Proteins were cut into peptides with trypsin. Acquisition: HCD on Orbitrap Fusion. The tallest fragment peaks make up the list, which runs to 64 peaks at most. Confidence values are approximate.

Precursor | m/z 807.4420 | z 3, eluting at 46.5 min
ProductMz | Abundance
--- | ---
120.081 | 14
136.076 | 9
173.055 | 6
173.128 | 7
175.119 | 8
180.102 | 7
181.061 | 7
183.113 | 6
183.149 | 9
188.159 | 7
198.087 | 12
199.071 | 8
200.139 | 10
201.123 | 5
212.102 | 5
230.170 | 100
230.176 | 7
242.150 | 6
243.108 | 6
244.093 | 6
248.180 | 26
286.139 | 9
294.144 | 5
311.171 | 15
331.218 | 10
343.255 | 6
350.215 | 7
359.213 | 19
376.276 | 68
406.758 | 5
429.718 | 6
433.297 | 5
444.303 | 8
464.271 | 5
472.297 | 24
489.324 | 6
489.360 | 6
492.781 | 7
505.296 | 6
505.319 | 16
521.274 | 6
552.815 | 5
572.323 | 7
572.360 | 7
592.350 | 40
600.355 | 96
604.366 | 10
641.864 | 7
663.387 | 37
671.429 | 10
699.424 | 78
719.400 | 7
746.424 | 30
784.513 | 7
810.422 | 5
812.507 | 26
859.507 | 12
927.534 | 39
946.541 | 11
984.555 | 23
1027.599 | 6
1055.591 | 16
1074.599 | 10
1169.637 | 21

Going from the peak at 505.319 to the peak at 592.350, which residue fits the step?
With a residue mass of 87.032, serine (S) matches the gap of 87.031.

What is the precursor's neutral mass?
From (m/z − 1.00728) × 3 we get 2419.304 Da.

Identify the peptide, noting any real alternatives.
(tmt)-ELQVLDGANIQSIM(ox)ASEK(tmt) (prob. 99%)

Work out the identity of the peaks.
tag ion = 230.170 | b3 = 600.355 | b4 = 699.424 | y1 = 376.276 | y3 = 592.350 | b6 = 927.534 | y4 = 663.387 | y5-64 = 746.424 | b5 = 812.507 | b2 = 472.297 | b7 = 984.555 | b9 = 1169.637 | b1 = 359.213 | y2 = 505.319 | b8 = 1055.591 | y6-64 = 859.507 | y7-64 = 946.541 | a1 = 331.218 | a4 = 671.429 | y8-64 = 1074.599 | LDG internal = 286.139 | a2 = 444.303 | a3 = 572.360 | SI-28 internal = 173.128 | a5 = 784.513 | a8 = 1027.599 | LQ internal = 242.150 | SI-18 internal = 183.113 | DGA internal = 244.093 | GAN internal = 243.108 | DG internal = 173.055 | y5 = 810.422 | SI internal = 201.123

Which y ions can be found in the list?
y1, y2, y3, y4 and y5.